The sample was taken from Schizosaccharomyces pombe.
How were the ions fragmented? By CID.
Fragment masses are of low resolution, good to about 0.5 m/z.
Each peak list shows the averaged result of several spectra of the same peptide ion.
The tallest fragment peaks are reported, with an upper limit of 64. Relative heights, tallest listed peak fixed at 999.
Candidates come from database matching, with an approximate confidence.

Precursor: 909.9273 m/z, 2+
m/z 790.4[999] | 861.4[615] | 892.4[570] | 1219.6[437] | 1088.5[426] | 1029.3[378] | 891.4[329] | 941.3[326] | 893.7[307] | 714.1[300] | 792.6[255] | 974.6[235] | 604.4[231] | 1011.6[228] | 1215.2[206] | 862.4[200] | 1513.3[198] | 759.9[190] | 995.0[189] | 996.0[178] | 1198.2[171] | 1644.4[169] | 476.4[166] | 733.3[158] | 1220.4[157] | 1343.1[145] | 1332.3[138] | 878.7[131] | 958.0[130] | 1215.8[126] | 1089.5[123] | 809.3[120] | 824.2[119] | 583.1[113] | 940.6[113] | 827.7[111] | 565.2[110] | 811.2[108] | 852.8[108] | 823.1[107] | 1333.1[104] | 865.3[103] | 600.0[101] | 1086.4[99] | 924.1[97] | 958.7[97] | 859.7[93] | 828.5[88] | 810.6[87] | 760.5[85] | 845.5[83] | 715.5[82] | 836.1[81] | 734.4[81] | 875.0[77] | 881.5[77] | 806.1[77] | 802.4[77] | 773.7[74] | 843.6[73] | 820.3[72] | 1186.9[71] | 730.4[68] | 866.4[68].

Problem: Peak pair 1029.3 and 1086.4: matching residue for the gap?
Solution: Gap: 57.1 | Match: glycine (G) | Residue mass: 57.0

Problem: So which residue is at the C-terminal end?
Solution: R, that is, arginine.

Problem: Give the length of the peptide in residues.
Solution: Peptide length = 17 residues.

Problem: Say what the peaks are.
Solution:
m/z 476.4: y4+
m/z 583.1: b6-NH3+
m/z 600.0: b6+
m/z 604.4: y5+
m/z 714.1: b7-NH3+
m/z 733.3: y6+
m/z 734.4: y6+ isotope
m/z 759.9: y14++
m/z 790.4: y7+
m/z 843.6: y8-H2O+
m/z 845.5: b8+
m/z 861.4: y8+
m/z 862.4: y8+ isotope
m/z 881.5: y16++
m/z 941.3: b9-NH3+
m/z 974.6: y9+
m/z 1029.3: b10+
m/z 1086.4: b11+
m/z 1088.5: y10+
m/z 1089.5: y10+ isotope
m/z 1219.6: y11+
m/z 1220.4: y11+ isotope

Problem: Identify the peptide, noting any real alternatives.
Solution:
#1 GNEGEIMNLAGEQGLMR: 0.99

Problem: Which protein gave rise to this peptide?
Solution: Probable thiamine biosynthetic bifunctional enzyme (thi4, P40386), residues 356 to 372.